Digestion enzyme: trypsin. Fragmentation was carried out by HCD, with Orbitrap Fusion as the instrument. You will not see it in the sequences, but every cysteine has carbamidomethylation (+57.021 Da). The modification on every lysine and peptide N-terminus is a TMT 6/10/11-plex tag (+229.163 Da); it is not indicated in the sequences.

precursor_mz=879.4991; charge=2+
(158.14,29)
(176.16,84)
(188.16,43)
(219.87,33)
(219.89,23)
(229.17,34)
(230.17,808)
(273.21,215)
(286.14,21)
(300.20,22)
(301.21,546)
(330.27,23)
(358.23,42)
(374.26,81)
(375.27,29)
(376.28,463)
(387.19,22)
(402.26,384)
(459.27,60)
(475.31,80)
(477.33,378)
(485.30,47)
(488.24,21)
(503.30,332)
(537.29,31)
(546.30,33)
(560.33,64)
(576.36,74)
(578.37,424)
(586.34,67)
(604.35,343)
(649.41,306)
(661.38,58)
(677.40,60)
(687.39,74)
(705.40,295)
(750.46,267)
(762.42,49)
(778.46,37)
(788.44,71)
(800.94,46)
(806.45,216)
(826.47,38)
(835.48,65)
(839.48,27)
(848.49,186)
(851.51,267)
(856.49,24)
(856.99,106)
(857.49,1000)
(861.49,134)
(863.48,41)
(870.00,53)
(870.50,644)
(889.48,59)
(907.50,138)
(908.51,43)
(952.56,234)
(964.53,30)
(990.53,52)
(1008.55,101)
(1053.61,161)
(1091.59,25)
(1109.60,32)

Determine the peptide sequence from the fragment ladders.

Precursor m/z = 879.4991, charge = 2+, neutral mass = 1756.984 Da.

y-ion series, C-terminus onward, starting at 19.018 (water plus a proton):
y1 376.28: +357.26 = K(+229.16)
y2 477.33: +101.05 = T
y3 578.37: +101.04 = T
y4 649.41: +71.04 = A
y5 750.46: +101.05 = T
y6 851.51: +101.05 = T
y7 952.56: +101.05 = T
y8 1053.61: +101.05 = T
Delta (MH+ - last y): 704.38 = a gap, not read here

Series: b; read from: N-terminus; start: a proton (1.007):
b1 301.21: +300.20 = A with the terminal +229.16
b2 402.26: +101.05 = T
b3 503.30: +101.04 = T
b4 604.35: +101.05 = T
b5 705.40: +101.05 = T
b6 806.45: +101.05 = T
b7 907.50: +101.05 = T
b8 1008.55: +101.05 = T
b9 1109.60: +101.05 = T

With a calculated mass of 1756.982 Da, ATTTTTTTTATTK is the matched peptide.

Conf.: 99%
Peak identities: 376.28 (y1 +K); 477.33 (y2 +T); 578.37 (y3 +T); 649.41 (y4 +A); 750.46 (y5 +T); 851.51 (y6 +T); 952.56 (y7 +T); 1053.61 (y8 +T); 301.21 (b1 +A); 402.26 (b2 +T); 503.30 (b3 +T); 604.35 (b4 +T); 705.40 (b5 +T); 806.45 (b6 +T); 907.50 (b7 +T); 1008.55 (b8 +T); 1109.60 (b9 +T); 485.30 (b3-18); 586.34 (b4-18); 687.39 (b5-18); 788.44 (b6-18); 889.48 (b7-18); 990.53 (b8-18); 1091.59 (b9-18); 273.21 (a1); 374.26 (a2); 475.31 (a3); 576.36 (a4); 677.40 (a5); 778.46 (a6); 870.50 (p-18^2); 230.17 (cleaved tag)